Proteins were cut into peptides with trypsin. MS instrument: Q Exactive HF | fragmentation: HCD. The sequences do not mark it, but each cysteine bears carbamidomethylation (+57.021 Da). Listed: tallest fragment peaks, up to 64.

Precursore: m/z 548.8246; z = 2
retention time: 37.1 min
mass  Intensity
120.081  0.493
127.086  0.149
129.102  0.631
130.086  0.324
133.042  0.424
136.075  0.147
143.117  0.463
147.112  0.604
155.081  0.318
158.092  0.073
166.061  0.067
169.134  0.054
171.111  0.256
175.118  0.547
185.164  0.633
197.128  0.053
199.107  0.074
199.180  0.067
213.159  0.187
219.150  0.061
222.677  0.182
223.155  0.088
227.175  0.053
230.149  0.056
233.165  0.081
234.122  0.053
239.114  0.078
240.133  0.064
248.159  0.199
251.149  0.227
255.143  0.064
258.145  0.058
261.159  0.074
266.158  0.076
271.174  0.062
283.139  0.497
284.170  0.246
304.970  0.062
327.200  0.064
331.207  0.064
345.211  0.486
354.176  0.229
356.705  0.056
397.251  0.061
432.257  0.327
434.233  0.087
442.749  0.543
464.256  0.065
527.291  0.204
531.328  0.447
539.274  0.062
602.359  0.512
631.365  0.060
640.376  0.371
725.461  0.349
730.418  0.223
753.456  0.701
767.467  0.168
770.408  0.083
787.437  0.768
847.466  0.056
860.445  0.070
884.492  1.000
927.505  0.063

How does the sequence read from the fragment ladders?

The uncharged mass of the precursor at m/z 548.8246 (2+) is 1095.635 Da.

y ions, from the C-terminus, starting at water plus a proton (19.018):
y1 175.118: +156.100 = R
y? 331.207: +156.089 = maybe R, or G + V; order not shown
y? 432.257: +101.050 = T
y? 531.328: +99.071 = V
y? 602.359: +71.031 = A
y? 730.418: +128.059 = Q
y? 787.437: +57.019 = G
y? 884.492: +97.055 = P
Whole peptide (MH+) minus the last y ion: 212.15 = maybe L/I + V; order not shown

From these steps alone: {212.15}PGQAVT{156.089}R.

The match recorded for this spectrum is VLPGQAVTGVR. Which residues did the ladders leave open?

212.15 Da is VL, whose residues add up to 212.152.
156.089 Da is GV, whose residues add up to 156.090.
Calculated mass 1095.640 Da; observed 1095.635 Da.

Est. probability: 99%
Fragment assignments:
y1	175.118
y3	331.207
y4	432.257
y5	531.328
y6	602.359
y7	730.418
y8	787.437
y9	884.492
y9 2+	442.749
b2	213.159
y1-NH3	158.092
y7-H2O 2+	356.705
y8-NH3	770.408
y9-NH3 2+	434.233
a2	185.164
VTG-H2O internal	240.133
VTG internal	258.145
PGQ internal	283.139
PGQA internal	354.176